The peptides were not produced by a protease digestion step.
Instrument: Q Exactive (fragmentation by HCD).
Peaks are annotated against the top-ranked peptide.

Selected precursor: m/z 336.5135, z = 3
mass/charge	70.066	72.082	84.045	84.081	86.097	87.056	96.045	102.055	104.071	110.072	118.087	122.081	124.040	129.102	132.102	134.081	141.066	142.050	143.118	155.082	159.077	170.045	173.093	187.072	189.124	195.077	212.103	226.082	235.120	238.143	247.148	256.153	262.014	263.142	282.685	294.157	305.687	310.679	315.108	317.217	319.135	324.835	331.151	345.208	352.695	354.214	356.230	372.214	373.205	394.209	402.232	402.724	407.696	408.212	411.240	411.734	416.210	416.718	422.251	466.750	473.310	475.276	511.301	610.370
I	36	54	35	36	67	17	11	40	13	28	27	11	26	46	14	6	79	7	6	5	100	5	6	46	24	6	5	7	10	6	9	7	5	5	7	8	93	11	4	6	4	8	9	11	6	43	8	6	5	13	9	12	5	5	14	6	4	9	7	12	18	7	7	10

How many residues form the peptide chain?
It contains 10 residues.

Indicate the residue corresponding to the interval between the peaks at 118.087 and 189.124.
The interval measures 71.037 and matches alanine (A), residue mass 71.037.

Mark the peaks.
118.087 -> y1 | 189.124 -> y2 | 317.217 -> y3 | 473.310 -> y5 | 610.370 -> y6 | 305.687 -> y6^2 | 354.214 -> y7^2 | 411.240 -> y8^2 | 187.072 -> b2 | 402.724 -> y8-17^2 | 466.750 -> y9-18^2 | 159.077 -> a2 | 212.103 -> int. NP | 235.120 -> int. PH | 294.157 -> int. HGV | 356.230 -> int. GVKA | 422.251 -> int. HGVK | 70.066 -> P immonium | 72.082 -> V immonium | 84.045 -> E-18 immonium | 84.081 -> K-17 immonium | 87.056 -> N immonium | 102.055 -> E immonium | 110.072 -> H immonium

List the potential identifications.
GENPHGVKAV
Match confidence: 0.99

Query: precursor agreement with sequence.
Computed m/z 336.5138, giving -0.9 ppm error.

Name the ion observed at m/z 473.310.
m/z 473.310 = y5; the last 5 residues (GVKAV), charge 1+.